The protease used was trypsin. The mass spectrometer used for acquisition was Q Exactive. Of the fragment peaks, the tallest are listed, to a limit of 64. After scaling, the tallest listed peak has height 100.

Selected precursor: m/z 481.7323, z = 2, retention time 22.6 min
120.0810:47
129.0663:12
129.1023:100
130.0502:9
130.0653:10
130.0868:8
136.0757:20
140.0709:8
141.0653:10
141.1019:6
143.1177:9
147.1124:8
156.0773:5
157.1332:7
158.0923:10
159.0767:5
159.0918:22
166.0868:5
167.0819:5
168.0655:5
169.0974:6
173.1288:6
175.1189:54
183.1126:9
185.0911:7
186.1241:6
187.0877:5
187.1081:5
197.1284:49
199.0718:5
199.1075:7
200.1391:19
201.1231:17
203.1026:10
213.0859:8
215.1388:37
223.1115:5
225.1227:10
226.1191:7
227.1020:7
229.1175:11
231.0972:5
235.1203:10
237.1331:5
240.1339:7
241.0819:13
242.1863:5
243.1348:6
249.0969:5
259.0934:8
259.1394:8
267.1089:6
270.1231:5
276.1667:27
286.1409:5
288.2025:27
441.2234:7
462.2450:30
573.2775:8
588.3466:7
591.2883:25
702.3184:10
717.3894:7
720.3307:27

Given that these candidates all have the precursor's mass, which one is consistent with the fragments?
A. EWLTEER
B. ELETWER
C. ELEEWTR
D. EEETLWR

Answer: C

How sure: very high, 99%
Marked peaks: {"175.1189": "y1", "276.1667": "y2", "462.2450": "y3", "591.2883": "y4", "720.3307": "y5", "243.1348": "b2", "158.0923": "y1-NH3", "259.1394": "y2-NH3", "573.2775": "y4-H2O", "702.3184": "y5-H2O", "225.1227": "b2-H2O", "215.1388": "a2", "159.0918": "immonium W"}